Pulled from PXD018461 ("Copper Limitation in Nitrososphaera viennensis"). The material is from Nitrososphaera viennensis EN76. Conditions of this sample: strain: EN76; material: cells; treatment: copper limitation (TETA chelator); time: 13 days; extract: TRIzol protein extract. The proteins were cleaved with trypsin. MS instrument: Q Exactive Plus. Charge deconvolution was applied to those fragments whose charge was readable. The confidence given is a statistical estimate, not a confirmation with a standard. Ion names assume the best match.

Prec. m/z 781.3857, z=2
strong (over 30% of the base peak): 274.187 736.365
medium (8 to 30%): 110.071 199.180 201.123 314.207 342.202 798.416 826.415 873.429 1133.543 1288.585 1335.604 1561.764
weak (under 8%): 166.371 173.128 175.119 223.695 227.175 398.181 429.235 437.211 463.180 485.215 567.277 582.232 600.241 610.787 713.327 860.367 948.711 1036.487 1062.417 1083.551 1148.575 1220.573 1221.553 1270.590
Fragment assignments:
- y1, 175.12
- y2, 274.19
- y6, 736.37
- y7, 873.43
- y7++, 437.21
- y8, 1036.49
- y9, 1133.54
- y9++, 567.28
- y10, 1220.57
- y10++, 610.79
- y11, 1335.60
- b2, 227.18
- b3, 342.20
- b4, 429.24
- b7, 826.42
- b11, 1288.59
- b11-H2O, 1270.59
- a2, 199.18
- a3, 314.21
- a7, 798.42
- p, 1561.76
- internal PYH, 398.18
- internal DSPY, 463.18
- internal SPYH, 485.22
- immonium H, 110.07
Likeliest peptide: IIDSPYHPYSDVR
Match probability: 99%
Chemical formula: C71H104N18O22
Calculated mass: 1560.7573 Da
Backbone bonds with an ion: 8 of 12
From protein: DNA repair and recombination protein RadA (radA2, A0A060HHA7)
Organism: Nitrososphaera viennensis
Neutral mass: 1560.757 Da
Residues the ladder does not order: P8-D11